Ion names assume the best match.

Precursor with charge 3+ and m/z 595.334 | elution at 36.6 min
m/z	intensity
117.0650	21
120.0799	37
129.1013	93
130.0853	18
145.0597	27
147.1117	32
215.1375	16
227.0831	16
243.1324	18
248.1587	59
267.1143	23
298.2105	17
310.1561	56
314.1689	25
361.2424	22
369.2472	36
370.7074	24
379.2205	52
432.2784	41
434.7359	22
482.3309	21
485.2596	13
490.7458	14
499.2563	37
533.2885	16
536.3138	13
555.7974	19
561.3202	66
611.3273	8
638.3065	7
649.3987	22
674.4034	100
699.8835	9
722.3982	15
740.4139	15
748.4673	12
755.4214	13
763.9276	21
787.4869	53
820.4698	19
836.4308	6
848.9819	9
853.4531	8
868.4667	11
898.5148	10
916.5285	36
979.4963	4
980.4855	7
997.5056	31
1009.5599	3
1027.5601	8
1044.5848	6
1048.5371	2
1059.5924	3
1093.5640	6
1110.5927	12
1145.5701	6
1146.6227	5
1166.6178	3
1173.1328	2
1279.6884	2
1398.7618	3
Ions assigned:
117.07 → a2
129.10 → y1-H2O
130.09 → y1-NH3
145.06 → b2
147.11 → y1
215.14 → int LT
243.13 → int EL
248.16 → y2
314.17 → int LEA
361.24 → y3
370.71 → b5++
432.28 → y4
434.74 → b6++
485.26 → int ELLE
490.75 → b7-NH3++
499.26 → b7++
555.80 → b8++
561.32 → y5
611.33 → int KK[Biotin]Q
674.40 → y6
699.88 → y10++
722.40 → b5-H2O
740.41 → b5
755.42 → y11-NH3++
763.93 → y11++
787.49 → y7
820.47 → y12++
848.98 → y13++
868.47 → b6
898.51 → y8-H2O
916.53 → y8
979.50 → b7-H2O
980.49 → b7-NH3
997.51 → b7
1027.56 → y9-NH3
1044.58 → y9
1093.56 → b8-NH3
1110.59 → b8
1398.76 → y10
Interpretation: SGLKK[Biotin]QELLEALTK
Posterior probability: 0.90
Modifications: biotinylation on K5
Calculated monoisotopic mass: 1782.9914 Da
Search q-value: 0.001
Precursor neutral mass: 1782.980 Da
Order taken from the database: none

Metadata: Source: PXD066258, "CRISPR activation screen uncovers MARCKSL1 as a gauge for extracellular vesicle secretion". Species sampled: Homo sapiens. For digestion, trypsin was used. Fragmentation by HCD.